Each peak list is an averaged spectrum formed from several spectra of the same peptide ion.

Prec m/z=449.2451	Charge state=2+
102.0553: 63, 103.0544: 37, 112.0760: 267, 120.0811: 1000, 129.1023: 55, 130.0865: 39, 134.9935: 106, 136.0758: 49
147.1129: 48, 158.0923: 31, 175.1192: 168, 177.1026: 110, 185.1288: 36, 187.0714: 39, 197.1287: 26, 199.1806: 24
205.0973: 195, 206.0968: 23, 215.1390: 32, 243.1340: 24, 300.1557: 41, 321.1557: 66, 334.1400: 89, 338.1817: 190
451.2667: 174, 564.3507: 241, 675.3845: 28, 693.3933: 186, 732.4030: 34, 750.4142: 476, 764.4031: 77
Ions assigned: 175.1192 -> y1 +R, 338.1817 -> y2 +Y, 451.2667 -> y3 +I, 564.3507 -> y4 +L, 693.3933 -> y5 +E, 750.4142 -> y6 +G, 205.0973 -> b2 +FG, 334.1400 -> b3 +E, 158.0923 -> y1-NH3, 321.1557 -> y2-NH3, 675.3845 -> y5-H2O, 732.4030 -> y6-H2O, 177.1026 -> a2, 187.0714 -> internal-GE, 215.1390 -> internal-EL-CO, 243.1340 -> internal-EL, 300.1557 -> internal-GEL, 102.0553 -> imm E, 120.0811 -> imm F, 136.0758 -> imm Y, 206.0968 -> b2 13C
Assignment: FGELIYR
Assignment confidence: 0.99
Chemical formula: C43H64N10O11; Calculated monoisotopic mass: 896.4756 Da; Bond coverage: 6 of 6; Protein: Probable Ni/Fe-hydrogenase 2 b-type cytochrome subunit (hybB, P37180); Residues: 266-272; Order not shown by the fragments: none

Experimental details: Sampled organism(s): Escherichia coli. Fragmentation mode: HCD.